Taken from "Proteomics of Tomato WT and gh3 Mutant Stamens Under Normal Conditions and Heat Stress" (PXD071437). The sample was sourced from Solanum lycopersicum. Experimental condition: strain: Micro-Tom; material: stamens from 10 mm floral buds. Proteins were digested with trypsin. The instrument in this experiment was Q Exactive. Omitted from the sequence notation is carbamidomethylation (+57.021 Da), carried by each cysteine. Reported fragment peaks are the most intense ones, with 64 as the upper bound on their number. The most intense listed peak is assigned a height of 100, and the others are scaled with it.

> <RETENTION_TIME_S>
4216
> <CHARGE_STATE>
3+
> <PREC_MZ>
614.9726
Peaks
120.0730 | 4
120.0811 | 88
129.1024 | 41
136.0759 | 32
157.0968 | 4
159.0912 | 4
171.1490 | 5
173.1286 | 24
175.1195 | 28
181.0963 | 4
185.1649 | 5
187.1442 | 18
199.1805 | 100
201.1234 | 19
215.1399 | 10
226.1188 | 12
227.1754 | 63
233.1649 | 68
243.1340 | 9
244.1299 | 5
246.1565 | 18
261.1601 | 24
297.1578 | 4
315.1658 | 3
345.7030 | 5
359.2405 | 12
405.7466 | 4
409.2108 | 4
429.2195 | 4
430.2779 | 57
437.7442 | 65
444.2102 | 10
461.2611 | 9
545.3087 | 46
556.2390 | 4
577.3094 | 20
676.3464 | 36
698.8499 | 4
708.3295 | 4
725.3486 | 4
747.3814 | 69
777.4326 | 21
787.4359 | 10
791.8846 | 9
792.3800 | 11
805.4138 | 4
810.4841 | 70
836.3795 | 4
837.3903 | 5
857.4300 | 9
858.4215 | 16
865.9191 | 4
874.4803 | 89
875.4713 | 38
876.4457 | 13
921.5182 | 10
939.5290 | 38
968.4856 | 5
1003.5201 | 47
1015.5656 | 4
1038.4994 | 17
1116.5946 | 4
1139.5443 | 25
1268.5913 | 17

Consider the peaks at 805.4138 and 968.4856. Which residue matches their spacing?
A gap of 163.0718 fits tyrosine (Y), residue mass 163.0633.

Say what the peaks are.
imm. F at 120.0811, imm. Y at 136.0759, y1 at 175.1195, a2 at 233.1649, internal-DK at 244.1299, y2 at 246.1565, b2 at 261.1601, internal-ADK at 315.1658, y3 at 359.2405, b4-H2O at 429.2195, y4 at 430.2779, internal-ADKE at 444.2102, y5 at 545.3087, y6 at 676.3464, y12++ at 698.8499, y7 at 747.3814, y14++ at 791.8846, y14++ iso1 at 792.3800, b7 at 805.4138, y8-H2O at 857.4300, y8-NH3 at 858.4215, b8 at 968.4856, y9 at 1038.4994, y10 at 1139.5443, y11 at 1268.5913

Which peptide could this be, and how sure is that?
{"LFADKETYQAMDALAR": "99%"}

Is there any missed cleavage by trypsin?
1: after K5.

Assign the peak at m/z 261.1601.
The peak at m/z 261.1601 is assigned to b2, which represents the first 2 residues (LF), charge 1+.

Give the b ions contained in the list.
b2, b7 and b8.

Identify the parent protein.
assimilatory sulfite reductase (ferredoxin) (sir, H6WYS2), residues 648 to 663.